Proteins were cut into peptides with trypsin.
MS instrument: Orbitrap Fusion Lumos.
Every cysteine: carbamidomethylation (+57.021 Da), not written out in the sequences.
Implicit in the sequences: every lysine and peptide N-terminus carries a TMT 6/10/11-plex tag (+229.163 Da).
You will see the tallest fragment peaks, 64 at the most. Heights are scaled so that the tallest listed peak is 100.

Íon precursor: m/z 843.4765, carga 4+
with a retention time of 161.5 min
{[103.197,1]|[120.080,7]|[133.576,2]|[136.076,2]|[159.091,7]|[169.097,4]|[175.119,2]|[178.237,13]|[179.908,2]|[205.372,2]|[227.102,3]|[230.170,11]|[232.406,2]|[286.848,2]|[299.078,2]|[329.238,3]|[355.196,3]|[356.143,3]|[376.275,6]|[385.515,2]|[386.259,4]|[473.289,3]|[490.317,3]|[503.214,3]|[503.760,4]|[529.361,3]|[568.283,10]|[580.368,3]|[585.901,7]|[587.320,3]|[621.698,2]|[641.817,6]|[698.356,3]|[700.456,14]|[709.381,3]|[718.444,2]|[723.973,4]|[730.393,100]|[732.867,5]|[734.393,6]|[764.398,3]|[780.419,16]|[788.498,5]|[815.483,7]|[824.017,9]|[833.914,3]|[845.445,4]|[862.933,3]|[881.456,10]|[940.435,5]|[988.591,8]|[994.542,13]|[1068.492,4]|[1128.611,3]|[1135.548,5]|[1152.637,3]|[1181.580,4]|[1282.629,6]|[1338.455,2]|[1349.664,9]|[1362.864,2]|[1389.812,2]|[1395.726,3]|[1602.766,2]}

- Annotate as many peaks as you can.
  - 376.28: y1
- 490.32: y2
- 700.46: y4
- 529.36: y5++
- 585.90: y6++
- 723.97: y8++
- 788.50: y9++
- 824.02: y10++
- 988.59: y13++
- 709.38: b4
- 355.20: b4++
- 780.42: b5
- 503.76: b7++
- 1135.55: b8
- 568.28: b8++
- 1282.63: b9
- 641.82: b9++
- 1395.73: b10
- 698.36: b10++
- 862.93: b13++
- 473.29: y2-NH3
- 732.87: b11-H2O++
- 356.14: int. PEE
- 503.21: int. PEEF
- 120.08: F immonium
- 136.08: Y immonium
- 230.17: whole tag

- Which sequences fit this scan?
  HVQDAPEEFISELAEYLIKPLNK
Confidence in the match: near certain, 99%
Alternative assignments: none

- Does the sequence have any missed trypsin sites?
  Missed sites: 0.

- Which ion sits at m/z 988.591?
  The signal at m/z 988.591 corresponds to y13++, namely the last 13 residues (SELAEYLIKPLNK), charge 2+.

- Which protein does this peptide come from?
  E3 UFM1-protein ligase 1 (UFL1, A0ABI7WWA1), residues 487 to 509.